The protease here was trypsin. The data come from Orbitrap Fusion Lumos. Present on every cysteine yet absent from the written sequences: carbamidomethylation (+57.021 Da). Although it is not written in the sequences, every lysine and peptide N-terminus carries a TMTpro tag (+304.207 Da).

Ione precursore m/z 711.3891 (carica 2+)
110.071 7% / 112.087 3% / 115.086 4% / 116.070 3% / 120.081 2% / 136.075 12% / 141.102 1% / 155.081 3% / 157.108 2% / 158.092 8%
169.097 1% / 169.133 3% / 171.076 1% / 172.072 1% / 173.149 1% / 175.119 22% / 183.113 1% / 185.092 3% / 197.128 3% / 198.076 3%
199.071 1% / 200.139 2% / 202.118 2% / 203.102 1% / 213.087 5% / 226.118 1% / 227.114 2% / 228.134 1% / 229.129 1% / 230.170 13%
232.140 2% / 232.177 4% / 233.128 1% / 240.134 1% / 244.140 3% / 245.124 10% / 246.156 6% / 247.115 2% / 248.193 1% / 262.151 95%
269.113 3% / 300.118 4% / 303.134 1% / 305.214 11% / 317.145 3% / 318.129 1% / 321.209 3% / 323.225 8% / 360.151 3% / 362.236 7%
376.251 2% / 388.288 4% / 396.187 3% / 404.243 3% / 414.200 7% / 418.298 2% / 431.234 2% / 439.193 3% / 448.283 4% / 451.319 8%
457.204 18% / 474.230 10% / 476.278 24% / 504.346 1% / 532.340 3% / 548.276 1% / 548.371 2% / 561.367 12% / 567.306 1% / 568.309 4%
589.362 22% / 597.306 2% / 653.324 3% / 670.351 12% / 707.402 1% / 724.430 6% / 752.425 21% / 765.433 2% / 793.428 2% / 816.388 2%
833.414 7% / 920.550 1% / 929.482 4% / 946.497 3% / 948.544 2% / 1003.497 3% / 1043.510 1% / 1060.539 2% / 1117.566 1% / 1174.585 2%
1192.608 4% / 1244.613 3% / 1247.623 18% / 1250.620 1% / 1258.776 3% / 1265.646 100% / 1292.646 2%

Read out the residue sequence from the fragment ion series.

Precursor at m/z 711.3891 and 2+, hence neutral mass 1420.764 Da.

y ions in order from the C-terminus, measured from water plus a proton (19.018):
y1 175.119: +156.101 = R
y2 262.151: +87.032 = S
y4 474.230: +212.079 = a gap that may be D + P (this step gives no order)
y6 670.351: +196.121 = a gap that may be P + V (this step gives no order)
y7 833.414: +163.063 = Y
y8 946.497: +113.083 = L/I
y9 1060.539: +114.042 = N
Last y -> MH+ (whole peptide): 361.23 = G with the terminal +304.21

b series, N-terminal end first, starting from the mass of a proton (1.007):
b1 362.236: +361.229 = G with the terminal +304.21
b2 476.278: +114.042 = N
b3 589.362: +113.084 = L/I
b4 752.425: +163.063 = Y
b6 948.544: +196.119 = a gap that may be P + V (this step gives no order)

Reading, N- to C-terminus: GNLY(196.119 Da)(212.079 Da)SR (unresolved stretches are given as masses). I and L are not distinguished.

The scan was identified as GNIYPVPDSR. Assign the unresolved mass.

PV accounts for the 196.119 gap (calc. 196.121).
PD accounts for the 212.079 gap (calc. 212.080).
Peptide mass: 1420.764 Da (calculated).

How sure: 99%
Annotation:
| m/z | ion |
|---|---|
| 112.09 | immonium R-NH3 |
| 136.08 | immonium Y |
| 157.11 | y1-H2O |
| 158.09 | y1-NH3 |
| 169.13 | int. PV-CO |
| 175.12 | y1 |
| 185.09 | int. PD-CO |
| 197.13 | int. PV |
| 200.14 | int. NI-CO |
| 213.09 | int. PD |
| 228.13 | int. NI |
| 244.14 | y2-H2O |
| 245.12 | y2-NH3 |
| 262.15 | y2 |
| 300.12 | int. PDS |
| 305.21 | whole tag |
| 360.15 | y3-NH3 |
| 362.24 | b1 |
| 448.28 | a2 |
| 457.20 | y4-NH3 |
| 474.23 | y4 |
| 476.28 | b2 |
| 561.37 | a3 |
| 589.36 | b3 |
| 653.32 | y6-NH3 |
| 670.35 | y6 |
| 724.43 | a4 |
| 752.43 | b4 |
| 816.39 | y7-NH3 |
| 833.41 | y7 |
| 920.55 | a6 |
| 946.50 | y8 |
| 948.54 | b6 |
| 1043.51 | y9-NH3 |
| 1060.54 | y9 |